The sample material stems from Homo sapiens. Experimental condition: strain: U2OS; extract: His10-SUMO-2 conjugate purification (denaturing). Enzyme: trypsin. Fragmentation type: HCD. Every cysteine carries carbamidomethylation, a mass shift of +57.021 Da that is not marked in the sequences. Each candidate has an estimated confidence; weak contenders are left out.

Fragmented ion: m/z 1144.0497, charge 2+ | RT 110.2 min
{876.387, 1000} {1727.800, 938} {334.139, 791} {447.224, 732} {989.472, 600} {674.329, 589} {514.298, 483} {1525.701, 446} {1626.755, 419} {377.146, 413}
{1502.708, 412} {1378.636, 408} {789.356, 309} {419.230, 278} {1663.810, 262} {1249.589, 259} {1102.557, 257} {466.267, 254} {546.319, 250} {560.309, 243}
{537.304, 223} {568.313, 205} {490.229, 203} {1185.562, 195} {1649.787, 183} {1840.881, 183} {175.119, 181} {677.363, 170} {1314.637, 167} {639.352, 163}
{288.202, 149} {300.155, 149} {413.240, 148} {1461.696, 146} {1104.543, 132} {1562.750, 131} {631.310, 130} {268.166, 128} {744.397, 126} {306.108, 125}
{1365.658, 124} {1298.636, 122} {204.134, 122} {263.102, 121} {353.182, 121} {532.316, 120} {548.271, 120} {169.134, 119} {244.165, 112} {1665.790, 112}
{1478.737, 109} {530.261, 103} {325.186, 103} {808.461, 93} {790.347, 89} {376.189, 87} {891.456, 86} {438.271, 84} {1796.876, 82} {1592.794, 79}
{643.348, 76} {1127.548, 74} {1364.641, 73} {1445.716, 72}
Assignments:
- y(7), 876.39
- y(14), 1727.80
- b(3), 334.14
- b(4), 447.22
- y(8), 989.47
- y(5), 674.33
- y(4), 514.30
- y(12), 1525.70
- y(13), 1626.76
- y(11), 1378.64
- y(6), 789.36
- a(4), 419.23
- y(14)-CH4SO, 1663.81
- y(10), 1249.59
- y(9), 1102.56
- b(5), 560.31
- y(15), 1840.88
- y(1), 175.12
- y(11)-CH4SO, 1314.64
- y(2), 288.20
- internal-DAL, 300.16
- internal-DALI, 413.24
- y(12)-CH4SO, 1461.70
- y(13)-CH4SO, 1562.75
- b(7)-H2O, 744.40
- b(11), 1298.64
- b(2), 263.10
- a(5), 532.32
- b(8)-H2O, 891.46
- b(6)-H2O, 643.35
Rank 1: FDALITTFEM[Oxidation]ILSDCPELR [99%]
Modified residues: oxidation on M10 | Calculated mass: 2286.0912 Da | Error: -2.8 ppm | Bonds covered: 16 of 18 | Protein: Chromodomain-helicase-DNA-binding protein 8 (CHD8, Q9HCK8) | Protein positions: 920-938